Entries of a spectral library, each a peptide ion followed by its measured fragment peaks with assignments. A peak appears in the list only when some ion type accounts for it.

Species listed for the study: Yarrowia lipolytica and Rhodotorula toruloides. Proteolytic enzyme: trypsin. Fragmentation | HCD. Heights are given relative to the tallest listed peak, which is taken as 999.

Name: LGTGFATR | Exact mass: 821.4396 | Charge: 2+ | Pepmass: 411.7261
m=120.080 h=139 (immonium F)
m=143.117 h=102 (a2)
m=159.076 h=107 (int GT)
m=171.113 h=218 (b2)
m=175.119 h=239 (y1)
m=247.642 h=36 (y4²⁺)
m=276.166 h=51 (y2)
m=317.670 h=232 (y6-H2O²⁺)
m=346.181 h=819 (y7-H2O²⁺)
m=347.205 h=349 (y3)
m=402.722 h=279 (parent-H2O²⁺)
m=494.274 h=253 (y4)
m=551.297 h=605 (y5)
m=652.345 h=433 (y6)
m=691.355 h=416 (y7-H2O)
m=709.367 h=999 (y7)
Chance of being right: 0.99